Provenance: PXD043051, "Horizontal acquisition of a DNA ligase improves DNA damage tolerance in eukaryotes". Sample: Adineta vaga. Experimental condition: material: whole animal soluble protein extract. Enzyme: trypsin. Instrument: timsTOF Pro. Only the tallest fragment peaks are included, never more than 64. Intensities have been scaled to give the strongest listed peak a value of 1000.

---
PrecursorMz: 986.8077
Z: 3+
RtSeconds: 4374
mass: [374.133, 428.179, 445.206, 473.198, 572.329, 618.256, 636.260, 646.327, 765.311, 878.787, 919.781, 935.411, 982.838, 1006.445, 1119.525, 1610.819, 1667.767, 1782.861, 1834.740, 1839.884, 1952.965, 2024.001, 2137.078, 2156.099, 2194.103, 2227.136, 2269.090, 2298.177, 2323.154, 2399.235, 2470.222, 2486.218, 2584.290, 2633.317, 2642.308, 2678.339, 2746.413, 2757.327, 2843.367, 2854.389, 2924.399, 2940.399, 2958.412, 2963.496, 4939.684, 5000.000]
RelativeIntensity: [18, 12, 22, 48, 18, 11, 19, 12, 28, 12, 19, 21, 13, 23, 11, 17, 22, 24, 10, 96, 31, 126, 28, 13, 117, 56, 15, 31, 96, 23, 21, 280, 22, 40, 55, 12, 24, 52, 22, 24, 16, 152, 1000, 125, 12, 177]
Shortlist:
#1 NSDGVYEGIAIGGDRYPGTTFTDHIFR, probability 0.99
Modifications: none; Chemical formula: C131H192N36O43; Cleavages seen: 14 of 26; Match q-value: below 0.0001; Residues the ladder does not order: N1-S2, G13-D14, R15-Y16, P17-D23, H24-R27
Peaks accounted for: 572.329 y4; 646.327 y11 2+; 1610.819 y13; 1782.861 y15; 1839.884 y16; 1952.965 y17; 2024.001 y18; 2137.078 y19; 2194.103 y20; 2323.154 y21; 2486.218 y22; 2642.308 y24; 2757.327 y25; 919.781 y25 3+; 374.133 b4; 473.198 b5; 636.260 b6; 765.311 b7; 935.411 b9; 1006.445 b10; 1119.525 b11; 1667.767 b16; 618.256 b6-H2O; 445.206 a5; 2958.412 p